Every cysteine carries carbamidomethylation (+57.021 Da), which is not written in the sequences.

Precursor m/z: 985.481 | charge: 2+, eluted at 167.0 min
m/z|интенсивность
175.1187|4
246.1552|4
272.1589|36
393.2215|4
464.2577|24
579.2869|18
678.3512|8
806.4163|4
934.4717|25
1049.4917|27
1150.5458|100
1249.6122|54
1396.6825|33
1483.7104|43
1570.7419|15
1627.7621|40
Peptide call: TGLAGSSFVTDQQVDAFAR
ID confidence: low, 50%
Not ruled out: TGIAGSSFVTDQQVDAFAR (low, 50%)
Observed mass: 1968.947 Da
Marked peaks (top candidate):
  175.1187 y1
  246.1552 y2
  393.2215 y3
  464.2577 y4
  579.2869 y5
  678.3512 y6
  806.4163 y7
  934.4717 y8
  1049.4917 y9
  1150.5458 y10
  1249.6122 y11
  1396.6825 y12
  1483.7104 y13
  1570.7419 y14
  1627.7621 y15
  272.1589 b3

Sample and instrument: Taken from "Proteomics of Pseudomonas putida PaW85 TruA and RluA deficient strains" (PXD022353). Sample organism: Pseudomonas putida KT2440. Recorded for this sample: strain: PaW85 (KT2440 isogenic); material: whole cells; genotype: truA deletion; medium: M9 glucose + casamino acids; time: mid-log phase. Digestion enzyme: trypsin. Instrument for these spectra: LTQ Orbitrap XL.